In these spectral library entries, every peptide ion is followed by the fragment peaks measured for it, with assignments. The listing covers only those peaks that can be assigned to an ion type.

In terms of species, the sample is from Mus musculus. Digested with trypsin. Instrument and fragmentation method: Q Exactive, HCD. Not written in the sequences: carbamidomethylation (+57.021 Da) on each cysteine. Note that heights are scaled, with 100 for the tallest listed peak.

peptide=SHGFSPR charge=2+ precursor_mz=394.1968
#1 563.294;100 = y5
#2 225.098;93 = b2
#3 350.680;48 = y6++
#4 110.071;34 = imm(H)
#5 197.104;30 = a2
#6 70.065;20 = imm(P)
#7 255.145;17 = y2-NH3
#8 167.093;13 = int. HG-CO
#9 195.089;13 = int. HG
#10 506.272;12 = y4
#11 282.121;9 = b3
#12 175.119;8 = y1
#13 207.089;7 = b2-H2O
#14 272.171;6 = y2
#15 359.208;5 = y3
#16 342.178;4 = y3-NH3
#17 112.087;4 = imm(R-NH3)
#18 60.045;3 = a1
#19 158.093;3 = y1-NH3
#20 264.109;3 = b3-H2O
#21 385.190;3 = precursor-H2O++
#22 157.097;2 = int. SP-CO
#23 498.212;2 = b5-H2O
#24 341.675;2 = y6-H2O++
#25 185.092;2 = int. SP
#26 546.271;2 = y5-NH3
#27 700.346;2 = y6
Reliability: almost certain, 99%

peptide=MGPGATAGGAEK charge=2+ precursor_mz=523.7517
#1 429.720;100 = y10++
#2 104.053;49 = imm(M)
#3 761.380;46 = y9
#4 633.321;34 = y7
#5 155.082;29 = int. GP
#6 127.087;20 = int. GP-CO
#7 704.358;19 = y8
#8 147.113;18 = y1
#9 532.273;18 = y6
#10 915.454;18 = y11
#11 129.102;17 = y1-H2O
#12 461.236;13 = y5
#13 226.119;12 = int. PGA
#14 420.714;11 = y10-H2O++
#15 458.233;11 = y11++
#16 189.069;11 = b2
#17 84.081;10 = imm(K-NH3)
#18 858.433;9 = y10
#19 283.141;9 = int. GPGA
#20 449.228;9 = y11-H2O++
#21 212.103;8 = int. GPG
#22 130.086;8 = y1-NH3
#23 286.121;6 = b3
#24 102.055;6 = imm(E)
#25 276.155;5 = y2
#26 161.074;5 = a2
#27 258.145;5 = y2-H2O
#28 743.368;4 = y9-H2O
#29 404.213;4 = y4
#30 515.241;3 = precursor-NH3++
#31 84.045;3 = imm(E-H2O)
#32 347.194;3 = y3
#33 414.183;3 = b5
#34 514.745;3 = precursor-H2O++
#35 327.165;3 = int. PGAT
#36 343.144;3 = b4
#37 173.092;3 = int. AT
Reliability: almost certain, 99%

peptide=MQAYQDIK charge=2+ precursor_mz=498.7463
#1 104.053;100 = imm(M)
#2 737.384;30 = y6
#3 86.097;23 = imm(L/I)
#4 136.076;23 = imm(Y)
#5 260.197;23 = y2
#6 260.106;19 = b2
#7 147.113;18 = y1
#8 88.040;17 = imm(D)
#9 129.102;14 = y1-H2O
#10 101.071;13 = imm(Q)
#11 243.080;12 = b2-NH3
#12 848.417;11 = y7-NH3
#13 84.045;11 = imm(Q-NH3)
#14 478.194;10 = int. AYQD
#15 375.224;8 = y3
#16 130.086;8 = y1-NH3
#17 666.344;8 = y5
#18 84.081;7 = imm(K-NH3)
#19 331.145;7 = b3
#20 503.282;6 = y4
#21 424.216;5 = y7-H2O++
#22 407.155;5 = int. YQD
#23 865.437;5 = y7
#24 357.177;4 = int. QDI
#25 363.168;3 = int. QAY
Reliability: almost certain, 99%

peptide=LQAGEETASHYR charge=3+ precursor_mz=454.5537
#1 734.357;100 = y6
#2 187.071;95 = int. GE
#3 562.273;94 = y4
#4 633.310;85 = y5
#5 242.150;81 = b2
#6 102.055;72 = imm(E)
#7 863.399;59 = y7
#8 338.182;50 = y2
#9 175.119;48 = y1
#10 225.123;48 = b2-NH3
#11 560.753;48 = y10++
#12 129.066;47 = int. AG
#13 475.240;43 = y3
#14 258.108;37 = int. AGE
#15 159.076;37 = int. AS
#16 525.235;34 = y9++
#17 110.071;31 = imm(H)
#18 423.199;30 = y7-H2O++
#19 141.066;26 = int. AS-H2O
#20 615.779;26 = y11-H2O++
#21 487.721;24 = y8-H2O++
#22 432.202;22 = y7++
#23 367.683;21 = y6++
#24 101.071;19 = imm(Q)
#25 316.113;19 = int. GEE
#26 516.230;18 = y9-H2O++
#27 259.091;18 = int. EE
#28 1049.455;17 = y9
#29 238.124;17 = y3++
#30 845.382;14 = y7-H2O
#31 241.082;12 = int. EE-H2O
#32 298.103;12 = int. GEE-H2O
#33 488.215;12 = y8-NH3++
#34 317.157;12 = y5++
#35 213.087;12 = int. ET-H2O
#36 551.745;12 = y10-H2O++
#37 200.103;11 = int. QA
#38 281.639;10 = y4++
#39 496.722;10 = y8++
#40 313.187;10 = b3
#41 214.155;10 = a2
#42 231.096;9 = int. ET
#43 172.108;9 = int. QA-CO
#44 225.099;8 = int. SH
Reliability: almost certain, 99%